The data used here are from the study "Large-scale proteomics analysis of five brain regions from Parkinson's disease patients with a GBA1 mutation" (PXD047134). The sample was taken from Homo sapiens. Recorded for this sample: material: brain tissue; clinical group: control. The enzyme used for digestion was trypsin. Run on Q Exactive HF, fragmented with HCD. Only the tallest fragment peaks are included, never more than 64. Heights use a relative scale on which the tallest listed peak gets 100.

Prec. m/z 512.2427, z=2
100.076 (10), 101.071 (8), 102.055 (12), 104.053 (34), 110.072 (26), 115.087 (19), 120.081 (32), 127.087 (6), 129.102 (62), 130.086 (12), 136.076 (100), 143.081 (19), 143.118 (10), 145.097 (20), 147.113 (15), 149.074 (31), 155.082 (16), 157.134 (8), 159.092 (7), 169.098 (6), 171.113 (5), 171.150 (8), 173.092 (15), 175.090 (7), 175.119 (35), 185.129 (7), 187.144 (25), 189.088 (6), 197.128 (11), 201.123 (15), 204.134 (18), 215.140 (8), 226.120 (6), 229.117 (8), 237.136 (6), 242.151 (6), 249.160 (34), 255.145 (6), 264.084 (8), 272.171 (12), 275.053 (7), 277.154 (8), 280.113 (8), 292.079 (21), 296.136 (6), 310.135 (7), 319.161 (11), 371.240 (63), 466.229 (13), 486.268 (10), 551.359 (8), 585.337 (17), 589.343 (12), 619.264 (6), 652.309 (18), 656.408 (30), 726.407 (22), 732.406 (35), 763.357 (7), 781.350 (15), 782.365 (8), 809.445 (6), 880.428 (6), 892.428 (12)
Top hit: MC(+57.02)FVDPVR
Reliability: 99%
Close rivals: none
Share of listed intensity explained: 25%; Bonds covered: 6 of 7; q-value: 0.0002; Organism: Homo sapiens; Observed mass: 1022.471 Da; Residues whose order the peaks leave open: P6-V7
Peak annotations:
mz,ion
104.053,imm. M
120.081,imm. F
175.119,y1
264.084,a2
292.079,b2
371.240,y3
486.268,y4
585.337,y5
732.406,y6
892.428,y7